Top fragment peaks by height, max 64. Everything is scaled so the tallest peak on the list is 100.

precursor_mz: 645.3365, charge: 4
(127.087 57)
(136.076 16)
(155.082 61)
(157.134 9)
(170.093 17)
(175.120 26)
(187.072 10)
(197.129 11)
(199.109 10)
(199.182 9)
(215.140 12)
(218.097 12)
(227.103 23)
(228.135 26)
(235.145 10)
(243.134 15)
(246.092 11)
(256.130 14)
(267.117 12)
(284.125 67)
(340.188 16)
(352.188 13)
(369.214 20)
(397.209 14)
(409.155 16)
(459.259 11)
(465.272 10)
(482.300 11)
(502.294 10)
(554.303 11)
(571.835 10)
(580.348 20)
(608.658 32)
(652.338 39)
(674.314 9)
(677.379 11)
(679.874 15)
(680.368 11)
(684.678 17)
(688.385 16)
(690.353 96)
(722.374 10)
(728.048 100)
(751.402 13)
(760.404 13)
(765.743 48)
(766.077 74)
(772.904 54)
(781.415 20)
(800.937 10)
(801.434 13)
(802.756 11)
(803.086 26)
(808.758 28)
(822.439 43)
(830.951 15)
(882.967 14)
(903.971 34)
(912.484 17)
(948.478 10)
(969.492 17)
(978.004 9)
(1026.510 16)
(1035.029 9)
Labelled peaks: 175.120 (y1+), 677.379 (y5+), 502.294 (y8++), 580.348 (y9++), 688.385 (y11++), 459.259 (y11+++), 781.415 (y13++), 830.951 (y14++), 554.303 (y14+++), 912.484 (y15++), 608.658 (y15+++), 978.004 (y16++), 652.338 (y16+++), 1035.029 (y17++), 690.353 (y17+++), 728.048 (y18+++), 765.743 (y19+++), 808.758 (y20+++), 155.082 (b2+), 284.125 (b3+), 397.209 (b4+), 571.835 (y9-NH3++), 679.874 (y11-NH3++), 772.904 (y13-NH3++), 822.439 (y14-NH3++), 903.971 (y15-NH3++), 969.492 (y16-NH3++), 1026.510 (y17-NH3++), 127.087 (a2+), 256.130 (a3+), 369.214 (a4+), 187.072 (internal GE), 199.109 (internal PE-CO), 215.140 (internal EL-CO), 218.097 (internal NM-CO), 227.103 (internal PE), 228.135 (internal LN), 243.134 (internal EL), 246.092 (internal NM), 340.188 (internal PEL), 409.155 (internal NMY), 136.076 (imm(Y)), 766.077 (y19+++ isotope)
Best candidate: GPELLNMYVGESERAVRQVFQR (99%)
Modified residues: none | Elemental formula: C112H180N34O34S | Theoretical neutral mass: 2577.3122 Da | Precursor error: +1.8 ppm | Bond coverage: 13 of 21 | Source protein: Nuclear valosin-containing protein-like (NVL, O15381) | Protein positions: 648-669 | Organism: Homo sapiens | Stretches of unproven order: G1-P2, G10-E11, S12-E13, A15-R17, Q18-Q21

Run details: In terms of species, the sample is from Homo sapiens. Cleaved with trypsin. Peptides were fragmented with HCD.